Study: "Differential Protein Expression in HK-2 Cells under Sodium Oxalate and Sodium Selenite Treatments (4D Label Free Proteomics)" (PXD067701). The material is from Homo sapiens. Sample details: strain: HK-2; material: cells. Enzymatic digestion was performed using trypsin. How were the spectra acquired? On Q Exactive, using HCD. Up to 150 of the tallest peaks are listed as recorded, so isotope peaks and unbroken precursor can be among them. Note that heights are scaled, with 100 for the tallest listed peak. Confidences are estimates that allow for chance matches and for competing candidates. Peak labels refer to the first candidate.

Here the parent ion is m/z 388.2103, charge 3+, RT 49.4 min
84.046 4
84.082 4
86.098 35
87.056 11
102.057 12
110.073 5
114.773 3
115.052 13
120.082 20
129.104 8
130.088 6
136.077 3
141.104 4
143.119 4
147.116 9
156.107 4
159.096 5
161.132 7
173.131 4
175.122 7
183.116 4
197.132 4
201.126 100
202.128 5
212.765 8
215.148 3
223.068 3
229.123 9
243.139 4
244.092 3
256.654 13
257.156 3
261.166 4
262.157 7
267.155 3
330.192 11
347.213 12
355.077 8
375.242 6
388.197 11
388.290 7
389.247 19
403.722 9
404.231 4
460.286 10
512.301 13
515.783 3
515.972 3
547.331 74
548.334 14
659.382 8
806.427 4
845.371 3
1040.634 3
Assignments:
175.122 → y1 +R
262.157 → y2 +S
375.242 → y3 +L
512.301 → y4 +H
256.654 → y4^2
659.382 → y5 +F
330.192 → y5^2
806.427 → y6 +F
403.722 → y6^2
115.052 → b2 +GG
244.092 → b3 +E
515.783 → y8-H2O^2
87.056 → a2
84.046 → imm. E-H2O
86.098 → imm. L/I
102.057 → imm. E
110.073 → imm. H
120.082 → imm. F
257.156 → y4^2+i
Top candidate: GGELFFHLSR (99%)
Chemical formula: C54H79N15O14
Calculated mass: 1161.5931 Da
Share of listed intensity explained: 33%
Bonds covered: 8 of 9
Observed mass: 1161.609 Da
Peptide ends: one end was not made by the enzyme
Stretches of unproven order: none